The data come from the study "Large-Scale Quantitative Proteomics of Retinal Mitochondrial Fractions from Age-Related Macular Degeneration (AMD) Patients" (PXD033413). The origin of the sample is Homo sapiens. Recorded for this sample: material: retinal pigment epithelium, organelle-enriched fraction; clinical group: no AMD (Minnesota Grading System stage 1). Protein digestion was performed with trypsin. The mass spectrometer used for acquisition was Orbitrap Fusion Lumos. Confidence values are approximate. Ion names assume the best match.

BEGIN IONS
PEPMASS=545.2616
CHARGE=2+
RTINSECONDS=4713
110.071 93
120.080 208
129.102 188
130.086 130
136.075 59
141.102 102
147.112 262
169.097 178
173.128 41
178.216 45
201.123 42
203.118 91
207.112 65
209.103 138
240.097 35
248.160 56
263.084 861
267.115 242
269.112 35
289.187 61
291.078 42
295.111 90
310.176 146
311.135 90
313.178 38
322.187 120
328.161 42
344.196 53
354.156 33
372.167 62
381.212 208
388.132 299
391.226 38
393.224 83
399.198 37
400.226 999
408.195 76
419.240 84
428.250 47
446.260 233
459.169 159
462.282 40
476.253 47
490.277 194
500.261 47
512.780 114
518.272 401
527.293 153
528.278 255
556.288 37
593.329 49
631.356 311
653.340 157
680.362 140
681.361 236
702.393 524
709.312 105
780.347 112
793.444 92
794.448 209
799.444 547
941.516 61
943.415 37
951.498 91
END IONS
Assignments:
400.23 → y(7)^2+
263.08 → a(2)
799.44 → y(7)
702.39 → y(6)
518.27 → y(4)
631.36 → y(5)
388.13 → b(3)
147.11 → y(1)
120.08 → Imm-F
381.21 → y(3)
490.28 → internal-PAIHA
129.10 → y(1)-H2O
169.10 → internal-PA
459.17 → b(4)
653.34 → internal-PAIHAY
310.18 → y(2)
209.10 → internal-HA
130.09 → y(1)-NH3
322.19 → internal-AIH
780.35 → b(7)
709.31 → b(6)
141.10 → internal-PA-CO
110.07 → Imm-H
419.24 → internal-PAIH
393.22 → internal-AIHA
372.17 → internal-HAY
136.08 → Imm-Y
500.26 → y(4)-H2O
291.08 → b(2)
943.42 → b(8)
Candidate peptides:
#1 C[Pyro-carbamidomethyl]FPAIHAYK (75%)
#2 something unlisted (25%)
Observed mass: 1088.509 Da